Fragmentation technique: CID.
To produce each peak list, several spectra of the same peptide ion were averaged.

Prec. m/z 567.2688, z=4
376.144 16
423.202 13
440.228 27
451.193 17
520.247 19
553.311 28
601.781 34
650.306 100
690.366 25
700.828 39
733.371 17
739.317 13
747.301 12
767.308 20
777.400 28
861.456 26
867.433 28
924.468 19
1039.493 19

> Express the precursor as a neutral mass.
With 1.00728 as the proton mass, (m/z − 1.00728) × 4 = 2265.046 Da.

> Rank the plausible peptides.
VGMYVC[Carbamidomethyl]GVTPYDFSHIGHAR
Probability correct: 99%

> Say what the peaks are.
[(440.23, "y4"), (553.31, "y5"), (690.37, "y6"), (777.40, "y7"), (924.47, "y8"), (1039.49, "y9"), (520.25, "y9++"), (601.78, "y10++"), (650.31, "y11++"), (700.83, "y12++"), (451.19, "b4"), (767.31, "b7"), (423.20, "y4-NH3"), (739.32, "a7"), (376.14, "int PYD"), (747.30, "int PYDFSH")]

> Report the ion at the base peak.
m/z 650.306 is y11++: the last 11 residues (PYDFSHIGHAR), charge 2+.

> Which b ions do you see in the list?
b4 and b7.